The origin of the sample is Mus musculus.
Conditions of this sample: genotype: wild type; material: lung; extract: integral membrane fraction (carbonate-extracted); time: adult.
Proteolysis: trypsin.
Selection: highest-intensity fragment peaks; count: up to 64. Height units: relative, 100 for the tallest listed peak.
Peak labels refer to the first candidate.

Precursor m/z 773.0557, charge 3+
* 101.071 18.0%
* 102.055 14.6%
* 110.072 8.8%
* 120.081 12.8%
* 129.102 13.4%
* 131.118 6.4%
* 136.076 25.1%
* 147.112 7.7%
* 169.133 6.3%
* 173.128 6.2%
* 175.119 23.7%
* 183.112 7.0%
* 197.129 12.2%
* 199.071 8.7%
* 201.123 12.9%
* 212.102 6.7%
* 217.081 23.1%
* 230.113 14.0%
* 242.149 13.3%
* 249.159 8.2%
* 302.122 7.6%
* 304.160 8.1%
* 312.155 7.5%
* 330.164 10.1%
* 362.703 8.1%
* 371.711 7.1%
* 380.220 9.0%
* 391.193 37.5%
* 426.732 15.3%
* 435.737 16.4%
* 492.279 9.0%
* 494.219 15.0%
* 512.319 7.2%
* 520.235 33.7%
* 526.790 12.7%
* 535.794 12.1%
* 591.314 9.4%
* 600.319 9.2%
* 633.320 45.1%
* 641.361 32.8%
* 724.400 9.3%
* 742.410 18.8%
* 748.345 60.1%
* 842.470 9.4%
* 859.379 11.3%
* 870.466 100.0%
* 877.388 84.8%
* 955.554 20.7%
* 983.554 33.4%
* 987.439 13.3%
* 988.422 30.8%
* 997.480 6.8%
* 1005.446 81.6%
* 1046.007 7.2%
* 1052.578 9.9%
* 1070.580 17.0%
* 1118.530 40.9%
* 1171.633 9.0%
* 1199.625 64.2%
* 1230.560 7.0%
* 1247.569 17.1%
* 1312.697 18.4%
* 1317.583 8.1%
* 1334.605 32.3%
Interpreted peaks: y1 at 175.119, y2 at 304.160, y3 at 391.193, y4 at 520.235, y5 at 633.320, y6 at 748.345, y7 at 877.388, y8 at 1005.446, y9 at 1118.530, y10 at 1247.569, y11 at 1334.605, b4 at 512.319, b5 at 641.361, b6 at 742.410, b6^2 at 371.711, b7 at 870.466, b7^2 at 435.737, b8 at 983.554, b8^2 at 492.279, b9 at 1070.580, b9^2 at 535.794, b10 at 1199.625, b10^2 at 600.319, b11 at 1312.697, y7-18 at 859.379, y8-18 at 987.439, y8-17 at 988.422, y8-18^2 at 494.219, y11-17 at 1317.583, b6-18 at 724.400, b6-18^2 at 362.703, b7-18^2 at 426.732, b9-18 at 1052.578, b9-18^2 at 526.790, b10-18^2 at 591.314, a7 at 842.470, a8 at 955.554, a10 at 1171.633, internal IS-28 at 173.128, internal IS-18 at 183.112, internal SE-18 at 199.071, internal IS at 201.123, internal TQ-18 at 212.102, internal SE at 217.081, internal TQ at 230.113, internal QI at 242.149, internal ISE-18 at 312.155, internal ISE at 330.164, Imm-Q at 101.071, Imm-E at 102.055
Hits:
#1 IRELETQISELQEDLESER (prob. 99%)
Modified residues: none; Theoretical neutral mass: 2316.1445 Da; Matched intensity: 89%; Cleavages seen: 15 of 18; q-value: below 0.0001; Species: Mus musculus; Precursor neutral mass: 2316.145 Da